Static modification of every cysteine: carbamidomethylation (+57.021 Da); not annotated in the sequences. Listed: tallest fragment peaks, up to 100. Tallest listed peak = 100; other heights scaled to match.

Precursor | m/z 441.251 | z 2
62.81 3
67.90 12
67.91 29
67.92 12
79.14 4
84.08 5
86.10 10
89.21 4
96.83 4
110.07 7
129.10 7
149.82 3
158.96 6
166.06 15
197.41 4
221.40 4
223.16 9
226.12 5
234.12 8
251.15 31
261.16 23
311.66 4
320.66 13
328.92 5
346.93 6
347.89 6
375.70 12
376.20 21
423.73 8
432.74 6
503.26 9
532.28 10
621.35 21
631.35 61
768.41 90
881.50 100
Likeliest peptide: LHVRDNK (95%)
Calculated monoisotopic mass: 880.4879 Da
Explained intensity: 72%
Bond coverage: 4 of 6
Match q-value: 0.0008
Measured neutral mass: 880.487 Da
What each peak is: {"imm(K-NH3)": 84.08, "imm(L/I)": 86.10, "imm(H)": 110.07, "y1-H2O": 129.10, "a2": 223.16, "b2": 251.15, "y2": 261.16, "y6-H2O^2+": 375.70, "y6-NH3^2+": 376.20, "prec-NH3^2+": 432.74, "y4": 532.28, "b5": 621.35, "y5": 631.35, "y6": 768.41, "prec": 881.50}

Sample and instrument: Sampled organism(s): Salmonella enterica subsp. enterica serovar Typhimurium str. 14028S. Experimental condition: strain: 14028s (NCTC 12023); genotype: wild type; material: whole cell lysate; treatment: growth temperature 20 °C; medium: LB medium. The proteins underwent trypsin digestion. Which instrument? Q Exactive.